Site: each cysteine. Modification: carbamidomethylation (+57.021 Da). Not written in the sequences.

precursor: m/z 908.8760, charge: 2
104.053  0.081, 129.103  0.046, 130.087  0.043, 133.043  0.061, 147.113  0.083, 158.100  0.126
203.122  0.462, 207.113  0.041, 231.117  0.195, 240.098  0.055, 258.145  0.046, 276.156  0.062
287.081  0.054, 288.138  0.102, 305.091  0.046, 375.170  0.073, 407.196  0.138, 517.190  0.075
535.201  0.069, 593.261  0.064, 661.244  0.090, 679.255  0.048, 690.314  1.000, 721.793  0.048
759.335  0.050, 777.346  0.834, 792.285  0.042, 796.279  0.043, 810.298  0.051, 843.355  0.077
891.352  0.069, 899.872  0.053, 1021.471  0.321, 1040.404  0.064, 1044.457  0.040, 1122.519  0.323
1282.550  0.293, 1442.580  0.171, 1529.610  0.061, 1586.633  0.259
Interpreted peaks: {"147.113": "y1+", "276.156": "y2+", "407.196": "y3+", "593.261": "y5+", "690.314": "y6+", "777.346": "y7+", "1021.471": "y9+", "1122.519": "y10+", "1282.550": "y11+", "1442.580": "y12+", "721.793": "y12++", "1529.610": "y13+", "1586.633": "y14+", "843.355": "y15++", "231.117": "b2+", "288.138": "b3+", "375.170": "b4+", "535.201": "b5+", "796.279": "b7+", "1040.404": "b9+", "129.103": "y1-H2O+", "130.087": "y1-NH3+", "258.145": "y2-H2O+", "759.335": "y7-H2O+", "517.190": "b5-H2O+", "891.352": "b8-H2O+", "203.122": "a2+", "899.872": "precursor-H2O++", "287.081": "int GSC-H2O", "305.091": "int GSC", "104.053": "immonium M", "133.043": "immonium C(cam)"}
Candidate: MVGSCCTIMSPGEMEK
How sure: 99%
Other possibilities: n/a
Modified residues: only the fixed ones; Formula: C71H121N19O26S5; Precursor error: +2.2 ppm; Measured neutral mass: 1815.737 Da; Order not shown by the fragments: I8-M9, G12-E13

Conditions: The sample was obtained from Homo sapiens. The sample: strain: U2OS; material: cells; method: Q Exactive HF; fraction: F3. The peptides result from digestion with trypsin. Frag. method: HCD.